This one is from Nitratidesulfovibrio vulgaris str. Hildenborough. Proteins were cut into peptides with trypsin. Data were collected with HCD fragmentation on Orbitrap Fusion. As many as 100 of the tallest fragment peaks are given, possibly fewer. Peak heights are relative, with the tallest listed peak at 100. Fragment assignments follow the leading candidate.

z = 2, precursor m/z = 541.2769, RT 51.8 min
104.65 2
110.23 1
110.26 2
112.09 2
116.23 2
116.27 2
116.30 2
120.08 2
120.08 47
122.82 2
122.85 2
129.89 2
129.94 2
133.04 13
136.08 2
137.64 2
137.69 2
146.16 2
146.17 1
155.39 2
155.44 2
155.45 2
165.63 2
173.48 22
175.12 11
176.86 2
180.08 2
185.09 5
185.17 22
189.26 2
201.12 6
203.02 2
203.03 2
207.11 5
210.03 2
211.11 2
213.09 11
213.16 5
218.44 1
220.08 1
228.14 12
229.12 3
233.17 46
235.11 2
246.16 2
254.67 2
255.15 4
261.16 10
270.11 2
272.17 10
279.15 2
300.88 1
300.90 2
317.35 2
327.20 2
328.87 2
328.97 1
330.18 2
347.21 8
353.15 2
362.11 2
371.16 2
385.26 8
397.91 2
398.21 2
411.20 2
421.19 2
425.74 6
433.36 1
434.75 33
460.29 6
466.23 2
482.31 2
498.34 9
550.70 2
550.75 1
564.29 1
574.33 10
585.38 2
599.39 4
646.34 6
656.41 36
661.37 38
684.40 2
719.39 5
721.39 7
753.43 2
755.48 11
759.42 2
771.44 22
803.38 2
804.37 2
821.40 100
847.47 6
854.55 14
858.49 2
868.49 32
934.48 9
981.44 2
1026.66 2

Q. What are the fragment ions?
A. 175.12: y1; 246.16: y2; 347.21: y3; 460.29: y4; 574.33: y5; 661.37: y6; 821.40: y7; 411.20: y7 2+; 934.48: y8; 261.16: b2; 421.19: b3; 330.18: y3-NH3; 803.38: y7-H2O; 804.37: y7-NH3; 233.17: a2; 228.14: int NL; 362.11: int C[Carbamidomethyl]SN; 112.09: R-NH3 immonium; 120.08: F immonium; 133.04: C(cam) immonium

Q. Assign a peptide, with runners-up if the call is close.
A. FLC[Carbamidomethyl]SNLTAR
How sure: 0.99
Competing matches: none in contention

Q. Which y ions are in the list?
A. y1, y2, y3, y4, y5, y6, y7 and y8.

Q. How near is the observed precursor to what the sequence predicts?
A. The calculated value is m/z 541.2766, and the resulting error is +0.6 ppm.